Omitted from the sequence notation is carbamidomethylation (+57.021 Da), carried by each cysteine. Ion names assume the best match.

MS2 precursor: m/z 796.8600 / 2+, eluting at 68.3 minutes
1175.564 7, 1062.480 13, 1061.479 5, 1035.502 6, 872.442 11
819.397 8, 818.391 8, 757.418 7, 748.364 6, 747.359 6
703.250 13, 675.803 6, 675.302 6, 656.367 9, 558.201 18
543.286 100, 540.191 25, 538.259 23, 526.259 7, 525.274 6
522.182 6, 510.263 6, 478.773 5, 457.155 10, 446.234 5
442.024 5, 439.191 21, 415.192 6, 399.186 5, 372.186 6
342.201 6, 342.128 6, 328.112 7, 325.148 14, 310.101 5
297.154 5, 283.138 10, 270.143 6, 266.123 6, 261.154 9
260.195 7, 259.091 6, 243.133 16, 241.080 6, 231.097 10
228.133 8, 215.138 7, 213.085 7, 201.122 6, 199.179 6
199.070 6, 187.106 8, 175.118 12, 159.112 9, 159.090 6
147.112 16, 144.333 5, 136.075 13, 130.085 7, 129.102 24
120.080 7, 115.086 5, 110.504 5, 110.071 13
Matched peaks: y1 +K (147.11); y2 +N (261.15); y4 +GQ (446.23); y5 +P (543.29); y6 +I (656.37); y7 +T (757.42); y8 +D (872.44); y9 +Y (1035.50); b2 +[-17.0265]-QS (199.07); b3 +E (328.11); b4 +E (457.16); b5 +T (558.20); y1-H2O (129.10); y1-NH3 (130.09); y3-NH3 (372.19); y5-NH3 (526.26); b3-H2O (310.10); b5-H2O (540.19); b6-H2O (703.25); int(ET-H2O) (213.09); int(TI) (215.14); int(ET) (231.10); int(EE-H2O) (241.08); int(EE) (259.09); int(PGQ) (283.14); imm(Y) (136.08)
Best hit: [-17.0265]-QSEETYDTIPGQNK - 0.99
Molecular formula: C67H101N17O28 | Calculated mass: 1591.7002 Da | Explained intensity: 54% | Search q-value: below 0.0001 | Source protein: Karyopherin (importin) beta 3 (IPO5, A0A671UIE3) | Residues the ladder does not order: Q1-S2, G11-Q12

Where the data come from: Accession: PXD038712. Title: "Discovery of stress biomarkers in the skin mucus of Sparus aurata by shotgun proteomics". The biological source of the sample is Sparus aurata. Digestion of the proteins employed trypsin. For these measurements the instrument was Q Exactive.